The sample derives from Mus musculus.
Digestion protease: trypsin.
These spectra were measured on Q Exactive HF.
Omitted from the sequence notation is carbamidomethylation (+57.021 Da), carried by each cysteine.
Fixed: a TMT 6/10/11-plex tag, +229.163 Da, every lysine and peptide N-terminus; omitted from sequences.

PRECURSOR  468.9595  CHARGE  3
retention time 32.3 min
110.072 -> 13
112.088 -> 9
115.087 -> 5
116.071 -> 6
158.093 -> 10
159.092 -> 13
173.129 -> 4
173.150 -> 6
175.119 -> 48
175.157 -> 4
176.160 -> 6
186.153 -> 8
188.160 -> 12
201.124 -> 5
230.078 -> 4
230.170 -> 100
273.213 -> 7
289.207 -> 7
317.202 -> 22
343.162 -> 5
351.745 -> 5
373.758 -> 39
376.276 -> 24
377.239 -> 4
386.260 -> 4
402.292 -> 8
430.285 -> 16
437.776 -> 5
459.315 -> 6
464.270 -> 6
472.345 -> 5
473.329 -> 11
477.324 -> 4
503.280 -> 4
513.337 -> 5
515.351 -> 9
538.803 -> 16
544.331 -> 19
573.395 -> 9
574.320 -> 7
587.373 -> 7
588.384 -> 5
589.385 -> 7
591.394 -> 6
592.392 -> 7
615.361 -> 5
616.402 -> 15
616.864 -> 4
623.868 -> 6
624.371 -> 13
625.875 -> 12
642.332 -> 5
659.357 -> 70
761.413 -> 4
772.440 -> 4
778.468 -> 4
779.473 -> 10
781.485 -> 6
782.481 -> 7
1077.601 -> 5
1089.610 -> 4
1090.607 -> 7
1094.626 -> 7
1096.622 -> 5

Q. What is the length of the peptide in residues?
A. Length: 8 residues.

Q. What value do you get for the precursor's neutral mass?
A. 1403.857 Da, found by subtracting 1.00728 from the m/z and multiplying the difference by 3.

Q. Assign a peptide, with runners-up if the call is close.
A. SLNDITKR - 0.99

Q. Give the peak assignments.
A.
* 175.119 = y1 +R
* 373.758 = y4++ +ITK
* 317.202 = b1 +S
* 430.285 = b2 +L
* 544.331 = b3 +N
* 659.357 = b4 +D
* 772.440 = b5 +I
* 158.093 = y1-NH3
* 515.351 = y2-NH3
* 616.402 = y3-NH3
* 642.332 = b4-NH3
* 289.207 = a1
* 402.292 = a2
* 343.162 = internal LND
* 112.088 = immonium R-NH3
* 230.170 = intact tag